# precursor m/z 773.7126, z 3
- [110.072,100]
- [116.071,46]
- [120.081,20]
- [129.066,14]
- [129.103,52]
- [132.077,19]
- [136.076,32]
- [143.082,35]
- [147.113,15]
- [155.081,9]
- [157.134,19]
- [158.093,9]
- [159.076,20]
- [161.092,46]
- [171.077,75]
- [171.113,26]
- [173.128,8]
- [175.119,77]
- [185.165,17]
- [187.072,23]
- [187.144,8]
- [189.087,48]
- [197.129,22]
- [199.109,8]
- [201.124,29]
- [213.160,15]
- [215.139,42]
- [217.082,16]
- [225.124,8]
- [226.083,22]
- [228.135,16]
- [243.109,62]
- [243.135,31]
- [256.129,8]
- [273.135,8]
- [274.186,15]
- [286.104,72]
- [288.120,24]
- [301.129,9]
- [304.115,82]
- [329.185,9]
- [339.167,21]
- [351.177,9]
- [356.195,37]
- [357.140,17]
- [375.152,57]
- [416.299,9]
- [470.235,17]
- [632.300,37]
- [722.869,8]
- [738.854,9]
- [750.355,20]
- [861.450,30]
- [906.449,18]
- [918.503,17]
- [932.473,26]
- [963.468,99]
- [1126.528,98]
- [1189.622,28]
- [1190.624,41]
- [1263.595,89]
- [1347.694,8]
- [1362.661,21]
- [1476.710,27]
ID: STDAINQINVHYGGVTNLC[+57.0215]SR (prob. 99%)
PTMs: carbamidomethylation on C19
Chemical formula: C96H155N31O34S
Error: +3.7 ppm
Bonds covered: 11 of 20
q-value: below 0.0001
From protein: Calcium-transporting ATPase (ATP2B4, A0ABI7YRU4)
Location: 37-57
Protein's organism: Felis catus
Order not fixed by the main ion series: S1-T2, I5-I8, G14-V15, T16-S20
Fragment ions: y1 +R 175.119 | y6 750.355 | y8 +GV 906.449 | y9 +G 963.468 | y10 +Y 1126.528 | y11 +H 1263.595 | y11^2+ 632.300 | y12 +V 1362.661 | y13 +N 1476.710 | y13^2+ 738.854 | b2 +ST 189.087 | b3 +D 304.115 | b4 +A 375.152 | y1-NH3 158.093 | b2-H2O 171.077 | b3-H2O 286.104 | b4-H2O 357.140 | a2 161.092 | int(DA-CO) 159.076 | int(VT-CO) 173.128 | int(DA) 187.072 | int(VT) 201.124 | int(TD) 217.082 | int(IN) 228.135 | int(NQ) 243.109 | int(HY-CO) 273.135 | int(TDA) 288.120 | int(HY) 301.129 | int(TNL) 329.185 | int(NVH) 351.177 | int(INQ) 356.195 | int(NQIN) 470.235 | imm H 110.072 | imm Y 136.076
Another precursor seems to contribute: TPGTGSLAAAVETASGR, charge 2, m/z 773.39; its peaks: b2 199.109 | b3 256.129 | y9 861.450 | y13 1189.622 | y15 1347.694

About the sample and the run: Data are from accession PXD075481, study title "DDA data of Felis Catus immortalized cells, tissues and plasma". The sample was taken from Felis catus. Sample details: material: brain tissue; health: healthy. The digesting enzyme was trypsin. MS instrument: Q Exactive HF | fragmentation: HCD.